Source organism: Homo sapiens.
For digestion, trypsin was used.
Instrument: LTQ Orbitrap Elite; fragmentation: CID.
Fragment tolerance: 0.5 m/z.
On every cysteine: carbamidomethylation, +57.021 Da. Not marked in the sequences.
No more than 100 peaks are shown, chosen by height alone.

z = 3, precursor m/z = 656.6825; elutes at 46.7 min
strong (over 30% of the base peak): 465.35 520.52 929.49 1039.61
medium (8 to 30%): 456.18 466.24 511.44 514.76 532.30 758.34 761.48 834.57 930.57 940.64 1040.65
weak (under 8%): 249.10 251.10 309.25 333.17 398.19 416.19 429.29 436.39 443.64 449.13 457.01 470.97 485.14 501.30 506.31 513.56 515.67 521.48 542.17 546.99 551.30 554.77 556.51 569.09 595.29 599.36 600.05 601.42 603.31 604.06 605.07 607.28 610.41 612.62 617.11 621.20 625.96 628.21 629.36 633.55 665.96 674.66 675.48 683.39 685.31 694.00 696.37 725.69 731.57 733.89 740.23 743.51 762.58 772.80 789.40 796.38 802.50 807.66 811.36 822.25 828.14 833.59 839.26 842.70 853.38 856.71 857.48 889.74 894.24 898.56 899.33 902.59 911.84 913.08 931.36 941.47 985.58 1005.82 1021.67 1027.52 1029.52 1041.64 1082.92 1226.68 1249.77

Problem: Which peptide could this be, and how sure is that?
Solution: ATQWRPSLVPASAENVNK (almost certain)

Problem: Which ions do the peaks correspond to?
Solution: y9²⁺ at 465.35; y9 at 929.49; b9²⁺ at 520.52; b9 at 1039.61; y9 iso1 at 930.57; b9-H2O²⁺ at 511.44; b9 iso1 at 1040.65; y7 at 761.48; b8 at 940.64; y15²⁺ at 834.57; y10²⁺ at 514.76; y5 at 603.31; y16²⁺ at 898.56; b13²⁺ at 683.39; y7 iso1 at 762.58; b9-H2O at 1021.67; b8 iso1 at 941.47

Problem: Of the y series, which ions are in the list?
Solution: y5, y7, y9, y10, y15 and y16.